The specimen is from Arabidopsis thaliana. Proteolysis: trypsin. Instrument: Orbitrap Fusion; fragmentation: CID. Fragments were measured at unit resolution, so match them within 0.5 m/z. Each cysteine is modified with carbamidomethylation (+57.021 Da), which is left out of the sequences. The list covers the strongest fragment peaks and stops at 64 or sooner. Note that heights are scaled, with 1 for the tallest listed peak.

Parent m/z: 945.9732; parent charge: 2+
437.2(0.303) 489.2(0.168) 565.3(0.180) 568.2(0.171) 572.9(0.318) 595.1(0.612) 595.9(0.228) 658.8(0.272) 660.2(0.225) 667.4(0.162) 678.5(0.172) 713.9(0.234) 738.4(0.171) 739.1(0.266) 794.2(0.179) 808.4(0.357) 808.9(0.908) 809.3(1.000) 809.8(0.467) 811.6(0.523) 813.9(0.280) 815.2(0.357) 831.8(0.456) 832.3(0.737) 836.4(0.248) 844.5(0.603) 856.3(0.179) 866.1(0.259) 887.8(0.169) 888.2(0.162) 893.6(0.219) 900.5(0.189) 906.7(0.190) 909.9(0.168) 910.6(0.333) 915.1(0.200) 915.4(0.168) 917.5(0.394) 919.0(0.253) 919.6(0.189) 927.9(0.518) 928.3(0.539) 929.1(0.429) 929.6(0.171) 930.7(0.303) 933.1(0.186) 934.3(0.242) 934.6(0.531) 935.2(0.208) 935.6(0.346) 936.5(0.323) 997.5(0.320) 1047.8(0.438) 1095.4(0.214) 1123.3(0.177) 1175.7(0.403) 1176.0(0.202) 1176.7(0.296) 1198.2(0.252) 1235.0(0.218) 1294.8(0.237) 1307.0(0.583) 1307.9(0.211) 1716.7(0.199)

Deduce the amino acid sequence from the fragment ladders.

Precursor m/z = 945.9732, charge = 2+, neutral mass = 1889.932 Da.

From the C-terminus, the y series, with water plus one proton (19.018) as its origin:
y? 437.2: +418.2 = an unassigned stretch
y? 565.3: +128.1 = K/Q
y? 678.5: +113.2 = L/I
y? 934.6: +256.1 = a mass that would fit K/Q + K/Q
y? 1047.8: +113.2 = L/I
y? 1175.7: +127.9 = K/Q
y? 1307.0: +131.3 = M
Going from the last y ion to the whole peptide (MH+): 583.9 = an unassigned stretch

The b series goes from the N-terminus, and its starting value is a proton (1.007):
b? 844.5: +843.5 = an unassigned stretch
b? 1716.7: +872.2 = an unassigned stretch
MH+ - H2O - last b ion: 156.2 = R

b 1716.7 plus y 437.2 differs from the neutral mass plus two protons by 262.0 = a gap that could be D + F, or D + M(+15.99), or M + M, or V + Y

Together the steps give [gap 583.9]M(K/Q)L[gap 256.1]L(K/Q)[gap 262.0]R, with each open stretch written as its mass. L stands for leucine or isoleucine, which have the same mass.

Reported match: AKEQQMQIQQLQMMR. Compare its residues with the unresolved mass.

The gap of 583.9 is AKEQQ, calculated 584.292.
The gap of 256.1 is QQ, calculated 256.117.
The gap of 262.0 is MM, calculated 262.081.
Peptide mass: 1889.927 Da (calculated).

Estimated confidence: confident
Annotation: 437.2 = y3, 565.3 = y4, 568.2 = b5-17, 678.5 = y5, 844.5 = b7, 910.6 = y14^2, 929.6 = a8, 934.6 = y7, 1047.8 = y8, 1175.7 = y9, 1307.0 = y10, 1307.9 = y10+i, 1716.7 = b14